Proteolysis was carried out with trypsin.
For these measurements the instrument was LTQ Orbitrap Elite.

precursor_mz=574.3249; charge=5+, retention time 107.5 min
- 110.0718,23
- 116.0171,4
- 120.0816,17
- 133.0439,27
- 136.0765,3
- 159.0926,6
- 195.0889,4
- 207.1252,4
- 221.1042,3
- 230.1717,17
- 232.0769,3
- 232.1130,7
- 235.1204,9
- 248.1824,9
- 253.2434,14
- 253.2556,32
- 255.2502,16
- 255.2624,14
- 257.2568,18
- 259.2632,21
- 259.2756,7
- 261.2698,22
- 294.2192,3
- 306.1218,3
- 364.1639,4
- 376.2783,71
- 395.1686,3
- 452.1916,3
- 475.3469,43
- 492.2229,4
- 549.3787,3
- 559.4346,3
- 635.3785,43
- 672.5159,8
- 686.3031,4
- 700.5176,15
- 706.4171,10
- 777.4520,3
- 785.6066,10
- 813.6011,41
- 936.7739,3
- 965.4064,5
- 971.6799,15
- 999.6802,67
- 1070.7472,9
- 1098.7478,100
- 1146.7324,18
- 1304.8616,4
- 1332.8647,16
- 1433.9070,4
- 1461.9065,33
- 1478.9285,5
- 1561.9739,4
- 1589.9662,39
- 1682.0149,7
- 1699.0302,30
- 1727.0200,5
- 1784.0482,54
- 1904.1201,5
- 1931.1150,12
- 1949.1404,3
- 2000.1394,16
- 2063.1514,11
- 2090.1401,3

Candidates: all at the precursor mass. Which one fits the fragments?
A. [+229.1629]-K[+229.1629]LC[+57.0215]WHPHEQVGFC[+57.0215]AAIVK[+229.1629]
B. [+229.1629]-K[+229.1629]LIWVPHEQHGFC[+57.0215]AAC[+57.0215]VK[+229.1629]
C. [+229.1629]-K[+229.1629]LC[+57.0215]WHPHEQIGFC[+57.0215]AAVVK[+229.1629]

[+229.1629]-K[+229.1629]LIWVPHEQHGFC[+57.0215]AAC[+57.0215]VK[+229.1629], candidate B. Ion types: b and y; matched: 4 for A, 16 for B and 4 for C.

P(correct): 0.99
Peak identities: 110.07 [imm H], 120.08 [imm F], 133.04 [imm C(cam)], 159.09 [imm W], 195.09 [HG internal], 207.13 [PH-CO internal], 230.17 [intact tag], 232.08 [C[+57.0215]A internal], 235.12 [PH internal], 294.22 [b1 2+], 364.16 [PHE internal], 376.28 [y1], 395.17 [HEQ internal], 452.19 [EQHG internal], 475.35 [y2], 492.22 [PHEQ internal], 559.43 [a1], 635.38 [y3], 672.52 [a2], 686.30 [PHEQHG internal], 700.52 [b2], 706.42 [y4], 777.45 [y5], 785.61 [a3], 813.60 [b3], 971.68 [a4], 999.68 [b4], 1098.75 [b5], 1304.86 [a7], 1332.86 [b7], 1433.91 [a8], 1461.91 [b8], 1561.97 [a9], 1589.97 [b9], 1699.03 [a10], 1727.02 [b10], 1784.05 [b11], 1931.12 [b12]